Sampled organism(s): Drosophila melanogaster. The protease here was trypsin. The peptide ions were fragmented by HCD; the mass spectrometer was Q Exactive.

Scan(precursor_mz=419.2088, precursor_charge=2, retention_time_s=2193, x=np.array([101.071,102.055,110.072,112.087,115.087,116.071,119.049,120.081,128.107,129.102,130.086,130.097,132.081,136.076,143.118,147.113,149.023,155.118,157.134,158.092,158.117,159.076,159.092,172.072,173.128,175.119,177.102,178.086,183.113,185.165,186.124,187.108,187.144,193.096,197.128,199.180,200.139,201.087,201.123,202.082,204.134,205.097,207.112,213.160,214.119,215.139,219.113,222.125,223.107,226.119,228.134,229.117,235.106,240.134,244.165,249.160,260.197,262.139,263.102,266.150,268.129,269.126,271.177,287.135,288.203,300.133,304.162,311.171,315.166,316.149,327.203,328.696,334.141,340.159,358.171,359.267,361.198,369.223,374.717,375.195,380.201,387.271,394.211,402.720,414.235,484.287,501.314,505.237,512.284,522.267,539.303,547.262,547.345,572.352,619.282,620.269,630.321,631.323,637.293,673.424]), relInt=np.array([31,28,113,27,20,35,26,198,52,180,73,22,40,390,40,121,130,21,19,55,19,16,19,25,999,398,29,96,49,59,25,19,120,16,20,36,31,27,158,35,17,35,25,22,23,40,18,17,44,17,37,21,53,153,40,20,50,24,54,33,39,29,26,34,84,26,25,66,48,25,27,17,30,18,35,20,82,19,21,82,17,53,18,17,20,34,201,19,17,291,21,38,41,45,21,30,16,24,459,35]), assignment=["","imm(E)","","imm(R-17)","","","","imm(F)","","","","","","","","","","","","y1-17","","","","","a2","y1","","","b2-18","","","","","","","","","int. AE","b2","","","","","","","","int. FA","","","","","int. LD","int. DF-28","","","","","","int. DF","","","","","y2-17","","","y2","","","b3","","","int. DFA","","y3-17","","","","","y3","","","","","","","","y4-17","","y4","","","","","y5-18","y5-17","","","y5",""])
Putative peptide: SLDFAER
Confidence: very high, 98%
Monoisotopic mass: 836.4028 Da; Precursor mass error: +0.3 ppm; Bonds covered: 5 of 6; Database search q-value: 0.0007; Protein: Large ribosomal subunit protein uL2 (RpL8, Q9V3G1)